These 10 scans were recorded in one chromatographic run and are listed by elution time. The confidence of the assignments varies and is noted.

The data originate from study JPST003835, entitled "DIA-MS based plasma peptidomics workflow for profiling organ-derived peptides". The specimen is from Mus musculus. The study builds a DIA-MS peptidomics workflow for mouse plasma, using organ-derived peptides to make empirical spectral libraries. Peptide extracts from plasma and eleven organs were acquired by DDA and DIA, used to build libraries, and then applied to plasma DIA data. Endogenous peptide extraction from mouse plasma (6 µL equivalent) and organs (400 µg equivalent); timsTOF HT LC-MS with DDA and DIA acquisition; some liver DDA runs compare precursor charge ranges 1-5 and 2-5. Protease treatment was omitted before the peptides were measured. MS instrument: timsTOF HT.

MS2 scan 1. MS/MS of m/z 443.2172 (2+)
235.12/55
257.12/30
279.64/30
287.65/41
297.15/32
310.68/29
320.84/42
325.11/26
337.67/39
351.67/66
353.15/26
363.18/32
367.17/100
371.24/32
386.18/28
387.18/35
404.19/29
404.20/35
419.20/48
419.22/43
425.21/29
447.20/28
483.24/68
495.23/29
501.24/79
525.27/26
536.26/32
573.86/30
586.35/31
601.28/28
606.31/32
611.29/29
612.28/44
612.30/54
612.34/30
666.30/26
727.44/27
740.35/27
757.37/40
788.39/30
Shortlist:
* QGAQPHTF, 99%
Error: +6.5 ppm
Explained intensity: 40%
Organism: Mus musculus
Observed mass: 884.420 Da
Residues whose order the peaks leave open: G2-A3, H6-F8
Peak annotations: b3 = 257.12; b7-H2O++ = 351.67; internal QPH = 363.18; b4-H2O = 367.17; y3-H2O = 386.18; y3 = 404.19; y4-H2O = 483.24; y4 = 501.24; b6-H2O = 601.28; y5-H2O = 611.29; y5-NH3 = 612.28; y7-NH3 = 740.35; y7 = 757.37

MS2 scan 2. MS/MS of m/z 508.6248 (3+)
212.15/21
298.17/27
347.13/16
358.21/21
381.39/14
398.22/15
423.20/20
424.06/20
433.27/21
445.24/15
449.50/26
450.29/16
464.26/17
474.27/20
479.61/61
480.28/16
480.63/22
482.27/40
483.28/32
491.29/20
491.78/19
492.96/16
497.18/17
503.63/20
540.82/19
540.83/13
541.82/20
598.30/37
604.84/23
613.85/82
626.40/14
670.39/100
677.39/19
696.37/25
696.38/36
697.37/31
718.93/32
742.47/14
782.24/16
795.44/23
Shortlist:
* SPIFVGKVVDPTHK, 50%
* SPLFVGKVVDPTHK, 50%
Observed mass: 1522.853 Da
Peak annotations, taking the likeliest candidate: b3 = 298.17; internal PIF = 358.21; y7++ = 398.22; b4 = 445.24; y4-H2O = 464.26; y13+++ = 479.61; y4 = 482.27; y11-H2O++ = 604.84; y11++ = 613.85; y12++ = 670.39; y6 = 696.37; y13++ = 718.93; y7 = 795.44

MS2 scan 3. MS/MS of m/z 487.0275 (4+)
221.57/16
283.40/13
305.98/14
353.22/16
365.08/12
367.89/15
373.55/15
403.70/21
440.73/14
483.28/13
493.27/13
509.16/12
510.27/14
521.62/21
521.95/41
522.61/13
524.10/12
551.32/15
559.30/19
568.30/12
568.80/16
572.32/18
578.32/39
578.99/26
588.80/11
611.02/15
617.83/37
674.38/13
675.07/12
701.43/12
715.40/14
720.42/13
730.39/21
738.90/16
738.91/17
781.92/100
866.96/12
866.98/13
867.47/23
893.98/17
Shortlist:
* VIGISQLVRMNSKEKKD, 90%
Error: -0.9 ppm
Explained intensity: 38%
Organism: Mus musculus
Observed mass: 1944.081 Da
Residues whose order the peaks leave open: V1-I2, S5-Q6, R9-D17
Peak annotations: y13+++ = 521.62; y14+++ = 559.30; y9++ = 568.30; y9++ 13C = 568.80; y15+++ = 578.32; y10++ = 617.83; y11++ = 674.38; y13++ = 781.92; y15++ = 866.98; y15++ 13C = 867.47

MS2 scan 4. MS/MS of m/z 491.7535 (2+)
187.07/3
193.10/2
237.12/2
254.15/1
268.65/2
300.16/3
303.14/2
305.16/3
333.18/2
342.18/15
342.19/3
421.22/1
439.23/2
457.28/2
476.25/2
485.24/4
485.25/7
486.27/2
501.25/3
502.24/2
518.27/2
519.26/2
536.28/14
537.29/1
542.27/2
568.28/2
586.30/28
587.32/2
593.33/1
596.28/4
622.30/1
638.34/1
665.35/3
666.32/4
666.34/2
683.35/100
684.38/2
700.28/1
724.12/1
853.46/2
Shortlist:
* EGIPTYRF, 99%
Error: +0.5 ppm
Explained intensity: 73%
Organism: Mus musculus
Observed mass: 981.492 Da
Residues whose order the peaks leave open: Y6-F8
Peak annotations: b2 = 187.07; b3 = 300.16; y2-NH3 = 305.16; y5-H2O++ = 333.18; y5++ = 342.18; internal TYR = 421.22; y3 = 485.25; internal PTYR = 518.27; y4-H2O = 568.28; y4 = 586.30; y5-H2O = 665.35; y5-NH3 = 666.32; y5 = 683.35; y7 = 853.46

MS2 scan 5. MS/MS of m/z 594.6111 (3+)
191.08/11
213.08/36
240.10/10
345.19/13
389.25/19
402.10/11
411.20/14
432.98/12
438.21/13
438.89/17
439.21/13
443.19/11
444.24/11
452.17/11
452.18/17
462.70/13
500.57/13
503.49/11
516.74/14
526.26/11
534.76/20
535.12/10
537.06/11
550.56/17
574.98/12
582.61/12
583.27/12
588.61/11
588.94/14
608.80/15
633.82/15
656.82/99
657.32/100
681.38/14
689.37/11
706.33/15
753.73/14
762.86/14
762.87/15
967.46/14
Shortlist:
* QEPDPFTYDYHTLR, 90%
Error: +3.3 ppm
Explained intensity: 47%
Organism: Mus musculus
Observed mass: 1780.811 Da
Residues whose order the peaks leave open: Q1-E2, P3-D4, P5-F6, Y8-D9, Y10-H11, T12-R14
Peak annotations: b2-H2O = 240.10; y5++ = 345.19; y3 = 389.25; b4-H2O = 452.18; y8++ = 534.76; parent-H2O+++ = 588.61; parent-NH3+++ = 588.94; y10++ = 656.82; y10++ 13C = 657.32; y5 = 689.37; y12++ = 762.86; y7 = 967.46

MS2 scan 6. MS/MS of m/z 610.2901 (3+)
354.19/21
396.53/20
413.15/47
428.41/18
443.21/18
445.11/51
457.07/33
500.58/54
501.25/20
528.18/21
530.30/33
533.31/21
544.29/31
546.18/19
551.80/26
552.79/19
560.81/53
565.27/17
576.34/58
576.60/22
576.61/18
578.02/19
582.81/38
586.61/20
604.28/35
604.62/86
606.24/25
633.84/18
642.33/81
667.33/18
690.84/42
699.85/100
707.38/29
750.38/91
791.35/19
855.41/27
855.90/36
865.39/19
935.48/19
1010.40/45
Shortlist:
* (pyro)-QSMTDYGKDLMEKAKT, 99%
Error: +5.6 ppm
Explained intensity: 60%
Organism: Mus musculus
Observed mass: 1827.848 Da
Residues whose order the peaks leave open: Q1-M3, G7-K8, D9-L10, E12-A14
Peak annotations: y6++ = 354.19; b4-H2O = 413.15; y13+++ = 500.58; b5-H2O = 528.18; b5 = 546.18; y10-H2O++ = 551.80; y10++ = 560.81; y5 = 576.34; parent-H2O+++ = 604.28; parent-NH3+++ = 604.62; y11++ = 642.33; y12-H2O++ = 690.84; y12++ = 699.85; y6 = 707.38; y13++ = 750.38; b14++ = 791.35; b15++ = 855.41; y8 = 935.48

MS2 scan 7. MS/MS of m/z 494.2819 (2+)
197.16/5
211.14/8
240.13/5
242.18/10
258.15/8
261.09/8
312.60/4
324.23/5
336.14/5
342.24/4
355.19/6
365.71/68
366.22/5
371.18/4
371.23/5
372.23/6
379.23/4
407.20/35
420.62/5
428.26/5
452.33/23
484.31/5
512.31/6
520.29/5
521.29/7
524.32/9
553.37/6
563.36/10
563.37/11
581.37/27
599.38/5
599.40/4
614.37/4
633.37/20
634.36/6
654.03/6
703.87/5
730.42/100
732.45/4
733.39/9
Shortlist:
* SGLPLIKEM, 99%
Error: +2.2 ppm
Explained intensity: 70%
Organism: Mus musculus
Observed mass: 986.549 Da
Residues whose order the peaks leave open: S1-L3, K7-M9
Peak annotations: b3-H2O = 240.13; b3 = 258.15; y2-H2O = 261.09; internal LPL = 324.23; b4 = 355.19; y6++ = 365.71; internal IKE = 371.23; y3 = 407.20; internal PLIK = 452.33; internal LIKE = 484.31; y4 = 520.29; a6 = 553.37; b6-H2O = 563.36; b6 = 581.37; y5 = 633.37; y6 = 730.42

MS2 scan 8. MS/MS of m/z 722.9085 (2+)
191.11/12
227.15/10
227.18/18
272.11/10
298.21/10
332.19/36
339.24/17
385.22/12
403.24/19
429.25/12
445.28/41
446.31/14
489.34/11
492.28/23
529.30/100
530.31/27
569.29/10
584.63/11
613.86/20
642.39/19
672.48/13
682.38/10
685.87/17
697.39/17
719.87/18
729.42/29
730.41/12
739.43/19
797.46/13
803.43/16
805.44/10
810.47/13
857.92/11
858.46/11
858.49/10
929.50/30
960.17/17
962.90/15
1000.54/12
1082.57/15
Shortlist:
* AFILAAESLPKIGD, 99%
Error: +3.5 ppm
Explained intensity: 50%
Organism: Mus musculus
Observed mass: 1443.802 Da
Residues whose order the peaks leave open: A1-F2, P10-D14
Peak annotations: a2 = 191.11; internal IL = 227.18; internal ILA = 298.21; b3 = 332.19; internal LPK = 339.24; b4 = 445.28; y5 = 529.30; y12++ = 613.86; y6 = 642.39; y7 = 729.42; b8 = 803.43; y8 = 858.46; y9 = 929.50; y10 = 1000.54

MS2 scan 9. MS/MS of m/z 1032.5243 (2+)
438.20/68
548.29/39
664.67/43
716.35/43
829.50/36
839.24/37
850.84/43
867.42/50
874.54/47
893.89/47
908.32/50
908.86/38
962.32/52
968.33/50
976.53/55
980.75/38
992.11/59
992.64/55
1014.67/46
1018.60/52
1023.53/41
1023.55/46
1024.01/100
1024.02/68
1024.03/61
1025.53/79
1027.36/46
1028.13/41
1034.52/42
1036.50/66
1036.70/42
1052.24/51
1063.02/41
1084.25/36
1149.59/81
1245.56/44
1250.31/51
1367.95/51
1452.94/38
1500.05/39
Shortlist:
* DLSGTLESIPDKLKEFGNT, 60%
* other, 40%
Observed mass: 2063.034 Da
Peak annotations: y4 = 438.20; b7 = 716.35; parent-H2O++ = 1023.53; parent-NH3++ = 1024.01; y9-NH3 = 1034.52

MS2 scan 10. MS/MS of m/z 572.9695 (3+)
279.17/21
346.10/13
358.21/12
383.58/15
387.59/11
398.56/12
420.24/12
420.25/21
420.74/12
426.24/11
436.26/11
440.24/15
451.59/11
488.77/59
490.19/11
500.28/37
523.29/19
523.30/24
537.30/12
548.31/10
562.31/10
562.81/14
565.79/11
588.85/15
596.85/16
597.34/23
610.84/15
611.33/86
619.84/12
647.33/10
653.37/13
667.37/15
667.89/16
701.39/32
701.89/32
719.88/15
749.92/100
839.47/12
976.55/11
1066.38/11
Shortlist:
* SMPPILRFDHPFLF, 90%
Error: +0.5 ppm
Explained intensity: 34%
Observed mass: 1715.887 Da
Residues whose order the peaks leave open: S1-M2, P4-H10, L13-F14
Peak annotations: y2 = 279.17; internal PFL = 358.21; y3 = 426.24; y12+++ = 500.28; y4 = 523.29; y11++ = 701.39; y11++ 13C = 701.89; b12++ = 719.88; y12++ = 749.92